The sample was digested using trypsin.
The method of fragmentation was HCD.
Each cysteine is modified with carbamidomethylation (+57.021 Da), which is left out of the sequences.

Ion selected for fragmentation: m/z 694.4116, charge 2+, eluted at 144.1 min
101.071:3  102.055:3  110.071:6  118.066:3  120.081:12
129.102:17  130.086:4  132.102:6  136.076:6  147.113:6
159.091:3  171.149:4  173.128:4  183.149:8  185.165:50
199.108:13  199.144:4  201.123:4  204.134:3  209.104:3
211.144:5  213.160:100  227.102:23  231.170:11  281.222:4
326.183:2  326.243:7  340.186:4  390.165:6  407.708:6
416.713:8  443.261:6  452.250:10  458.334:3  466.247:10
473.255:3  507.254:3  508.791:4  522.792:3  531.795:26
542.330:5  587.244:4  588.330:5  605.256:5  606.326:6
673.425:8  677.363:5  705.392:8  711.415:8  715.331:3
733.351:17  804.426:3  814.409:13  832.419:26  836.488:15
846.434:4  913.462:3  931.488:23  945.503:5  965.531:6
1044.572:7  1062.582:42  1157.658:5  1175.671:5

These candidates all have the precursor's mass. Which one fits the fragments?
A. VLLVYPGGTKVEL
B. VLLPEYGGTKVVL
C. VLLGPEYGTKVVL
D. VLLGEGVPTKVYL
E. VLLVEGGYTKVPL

Option B, VLLPEYGGTKVVL. In terms of matched b and y ions, the counts are 7 for A, 12 for B, 10 for C, 7 for D and 7 for E.

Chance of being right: 0.99
Peak labels:
  102.055 imm E
  132.102 y1
  136.076 imm Y
  171.149 int. VV-CO
  183.149 int. LP-CO
  185.165 a2
  199.108 int. PE-CO
  199.144 int. VV
  211.144 int. LP
  213.160 b2
  227.102 int. PE
  231.170 y2
  326.243 b3
  340.186 int. LPE
  390.165 int. PEY
  458.334 y4
  522.792 y10-H2O^2
  531.795 y10^2
  605.256 int. PEYGGT
  673.425 y7
  836.488 y8
  965.531 y9
  1044.572 y10-H2O
  1062.582 y10
  1157.658 b11
  1175.671 y11